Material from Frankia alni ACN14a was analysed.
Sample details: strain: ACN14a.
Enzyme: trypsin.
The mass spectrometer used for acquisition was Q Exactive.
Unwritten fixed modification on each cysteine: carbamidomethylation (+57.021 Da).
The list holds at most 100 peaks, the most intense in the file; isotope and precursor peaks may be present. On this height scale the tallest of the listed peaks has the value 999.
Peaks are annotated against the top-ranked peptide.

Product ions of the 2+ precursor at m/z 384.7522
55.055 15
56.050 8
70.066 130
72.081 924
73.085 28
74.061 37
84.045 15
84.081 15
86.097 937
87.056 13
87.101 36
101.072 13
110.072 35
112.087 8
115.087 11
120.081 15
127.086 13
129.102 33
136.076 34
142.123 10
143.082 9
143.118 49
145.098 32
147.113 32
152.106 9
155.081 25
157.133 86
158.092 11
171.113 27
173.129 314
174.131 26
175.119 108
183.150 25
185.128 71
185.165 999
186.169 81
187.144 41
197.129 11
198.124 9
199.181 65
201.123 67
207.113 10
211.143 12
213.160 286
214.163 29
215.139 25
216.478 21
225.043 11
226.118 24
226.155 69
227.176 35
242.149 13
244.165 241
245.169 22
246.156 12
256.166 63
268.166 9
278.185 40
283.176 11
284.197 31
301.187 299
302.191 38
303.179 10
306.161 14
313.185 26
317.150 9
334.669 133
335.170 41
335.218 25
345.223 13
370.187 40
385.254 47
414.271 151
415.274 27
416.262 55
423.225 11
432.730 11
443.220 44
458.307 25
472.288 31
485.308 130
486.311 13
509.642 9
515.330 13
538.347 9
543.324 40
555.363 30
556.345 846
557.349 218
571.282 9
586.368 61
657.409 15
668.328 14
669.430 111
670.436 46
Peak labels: 147.113 is y1 | 244.165 is y2 | 301.187 is y3 | 414.271 is y4 | 485.308 is y5 | 556.345 is y6 | 669.430 is y7 | 335.218 is y7 2+ | 213.160 is b2 | 284.197 is b3 | 129.102 is y1-H2O | 226.155 is y2-H2O | 283.176 is y3-H2O | 185.165 is a2 | 115.087 is internal-AA-CO | 127.086 is internal-GP-CO | 143.082 is internal-AA | 155.081 is internal-GP | 157.133 is internal-LA-CO | 185.128 is internal-LA | 256.166 is internal-LAA | 268.166 is internal-LGP | 70.066 is imm. P | 72.081 is imm. V | 84.081 is imm. K-NH3 | 86.097 is imm. L/I | 73.085 is imm. V isotope | 87.101 is imm. L/I isotope | 186.169 is a2 isotope | 214.163 is b2 isotope | 245.169 is y2 isotope | 302.191 is y3 isotope | 415.274 is y4 isotope | 486.311 is y5 isotope | 557.349 is y6 isotope | 670.436 is y7 isotope
Best match: VLAALGPK
Assignment confidence: almost certain
PTMs: none; Chemical formula: C36H65N9O9; Calculated monoisotopic mass: 767.4905 Da; Precursor mass error: -0.9 ppm; Intensity explained: 76%; Bonds covered: 7 of 7; Neutral mass: 767.490 Da
Another precursor seems to contribute: LGAAVLAR, 2+, precursor 385.75. Ions: 171.113 is b2 | 175.119 is y1 | 242.149 is b3 | 246.156 is y2 | 313.185 is b4 | 458.307 is y4 | 657.409 is y7